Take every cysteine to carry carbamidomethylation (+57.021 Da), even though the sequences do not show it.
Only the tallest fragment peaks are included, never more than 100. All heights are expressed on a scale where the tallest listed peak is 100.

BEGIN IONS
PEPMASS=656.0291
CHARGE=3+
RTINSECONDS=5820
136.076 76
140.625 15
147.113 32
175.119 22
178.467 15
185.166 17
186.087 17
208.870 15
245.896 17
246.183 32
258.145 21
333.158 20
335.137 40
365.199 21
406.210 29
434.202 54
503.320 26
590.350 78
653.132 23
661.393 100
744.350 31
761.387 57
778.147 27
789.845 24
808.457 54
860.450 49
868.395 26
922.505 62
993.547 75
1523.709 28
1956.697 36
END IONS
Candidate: YGNVIDVVIANFASSGLVK
Conf.: 0.99
Also possible: none found
Molecular formula: C90H144N22O27; Calculated mass: 1965.0571 Da; Precursor mass error: +4.2 ppm; Intensity explained: 75%; Backbone bonds with an ion: 12 of 18; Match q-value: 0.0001; Measured neutral mass: 1965.065 Da
Marked peaks: imm(Y) (136.076), y1 (147.113), internal AN (186.087), y2 (246.183), internal SGL (258.145), internal ANF (333.158), b3 (335.137), a4 (406.210), b4 (434.202), y5 (503.320), y6 (590.350), y7 (661.393), b7-NH3 (744.350), b7 (761.387), y8 (808.457), b8 (860.450), y9 (922.505), y10 (993.547)

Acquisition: The digesting enzyme was trypsin. Fragmentation was done with HCD.